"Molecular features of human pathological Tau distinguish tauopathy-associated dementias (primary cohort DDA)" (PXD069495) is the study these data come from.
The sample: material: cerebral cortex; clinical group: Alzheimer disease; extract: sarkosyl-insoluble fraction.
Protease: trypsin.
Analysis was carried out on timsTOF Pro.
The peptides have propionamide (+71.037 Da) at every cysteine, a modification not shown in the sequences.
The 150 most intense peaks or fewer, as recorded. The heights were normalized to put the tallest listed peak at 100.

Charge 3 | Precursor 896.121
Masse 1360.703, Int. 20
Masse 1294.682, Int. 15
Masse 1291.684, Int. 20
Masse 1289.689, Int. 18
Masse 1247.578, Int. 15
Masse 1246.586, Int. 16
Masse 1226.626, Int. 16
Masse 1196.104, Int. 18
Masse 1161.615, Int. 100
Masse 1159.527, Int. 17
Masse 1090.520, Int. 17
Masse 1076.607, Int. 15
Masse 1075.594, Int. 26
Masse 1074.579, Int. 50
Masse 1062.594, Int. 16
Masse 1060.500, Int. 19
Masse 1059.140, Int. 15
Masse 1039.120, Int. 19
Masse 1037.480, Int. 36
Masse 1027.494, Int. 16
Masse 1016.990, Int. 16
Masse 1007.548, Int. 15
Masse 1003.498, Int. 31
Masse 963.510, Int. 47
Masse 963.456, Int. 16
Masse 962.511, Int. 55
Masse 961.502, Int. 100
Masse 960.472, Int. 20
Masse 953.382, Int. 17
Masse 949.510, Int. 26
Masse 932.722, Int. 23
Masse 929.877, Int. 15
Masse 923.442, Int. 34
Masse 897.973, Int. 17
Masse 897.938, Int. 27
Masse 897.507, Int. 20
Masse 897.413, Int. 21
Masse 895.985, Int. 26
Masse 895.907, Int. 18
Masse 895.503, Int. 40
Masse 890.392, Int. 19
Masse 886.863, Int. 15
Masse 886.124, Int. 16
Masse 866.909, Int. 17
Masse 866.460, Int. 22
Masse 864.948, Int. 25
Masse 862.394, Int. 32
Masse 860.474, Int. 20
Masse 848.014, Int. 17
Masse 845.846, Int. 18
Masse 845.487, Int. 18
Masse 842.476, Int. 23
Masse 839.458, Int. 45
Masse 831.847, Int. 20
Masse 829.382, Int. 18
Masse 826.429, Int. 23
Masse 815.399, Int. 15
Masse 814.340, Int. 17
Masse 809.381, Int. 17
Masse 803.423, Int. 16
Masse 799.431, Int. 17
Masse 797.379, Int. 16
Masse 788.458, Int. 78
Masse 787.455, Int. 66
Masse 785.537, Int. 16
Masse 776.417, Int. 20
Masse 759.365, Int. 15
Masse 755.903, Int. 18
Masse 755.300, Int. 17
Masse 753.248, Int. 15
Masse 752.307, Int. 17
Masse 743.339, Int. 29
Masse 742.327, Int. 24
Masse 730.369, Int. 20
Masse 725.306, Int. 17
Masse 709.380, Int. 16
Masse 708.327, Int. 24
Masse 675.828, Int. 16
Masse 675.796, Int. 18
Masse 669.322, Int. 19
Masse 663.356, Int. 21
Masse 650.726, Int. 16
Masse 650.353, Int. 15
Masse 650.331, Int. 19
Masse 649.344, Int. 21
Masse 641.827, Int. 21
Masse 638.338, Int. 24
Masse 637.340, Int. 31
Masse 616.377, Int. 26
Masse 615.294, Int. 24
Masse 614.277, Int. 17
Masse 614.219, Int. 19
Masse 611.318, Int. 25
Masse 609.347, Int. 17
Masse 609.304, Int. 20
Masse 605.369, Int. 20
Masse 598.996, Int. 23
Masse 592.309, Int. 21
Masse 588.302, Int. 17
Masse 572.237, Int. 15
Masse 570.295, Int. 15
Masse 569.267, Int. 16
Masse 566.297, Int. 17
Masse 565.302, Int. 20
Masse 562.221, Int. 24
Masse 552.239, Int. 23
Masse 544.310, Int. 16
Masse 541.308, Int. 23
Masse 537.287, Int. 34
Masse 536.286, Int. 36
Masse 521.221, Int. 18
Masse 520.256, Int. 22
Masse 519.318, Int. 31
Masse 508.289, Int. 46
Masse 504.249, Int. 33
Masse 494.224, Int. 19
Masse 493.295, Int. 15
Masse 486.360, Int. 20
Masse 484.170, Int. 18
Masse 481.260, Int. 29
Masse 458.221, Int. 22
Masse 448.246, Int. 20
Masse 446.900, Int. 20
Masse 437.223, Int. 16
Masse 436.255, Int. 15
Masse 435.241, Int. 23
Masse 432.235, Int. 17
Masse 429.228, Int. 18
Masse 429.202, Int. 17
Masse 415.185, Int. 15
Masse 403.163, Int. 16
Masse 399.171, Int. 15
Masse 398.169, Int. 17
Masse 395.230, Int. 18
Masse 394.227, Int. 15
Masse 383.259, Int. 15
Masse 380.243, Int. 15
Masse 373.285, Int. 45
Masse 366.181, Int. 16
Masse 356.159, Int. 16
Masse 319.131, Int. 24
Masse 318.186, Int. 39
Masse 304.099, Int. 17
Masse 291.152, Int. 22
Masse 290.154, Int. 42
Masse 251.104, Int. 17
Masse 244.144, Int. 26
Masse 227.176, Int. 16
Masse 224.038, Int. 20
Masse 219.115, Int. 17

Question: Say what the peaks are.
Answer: y3 +IIK 373.285, y4 +L 486.360, y7 +GED 787.455, y7²⁺ 394.227, y8 +C 961.502, y8²⁺ 481.260, y9 +L 1074.579, y10 +S 1161.615, y11 +Q 1289.689, y12 +A 1360.703, b2 +AF 219.115, b3 +A 290.154, b4 +F 437.223, b5 +V 536.286, b6 +T 637.340, y18-NH3²⁺ 1016.990, a5 508.289, internal FAF 366.181, internal GEDL 415.185, b6+i 638.338, y8+i 962.511, y8+2i 963.510

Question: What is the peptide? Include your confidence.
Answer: AFAFVTFADDQIAQSLCGEDLIIK
How sure: near certain

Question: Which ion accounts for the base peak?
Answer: m/z 1161.615 is identified as y10, representing the last 10 residues (SLCGEDLIIK), charge 1+.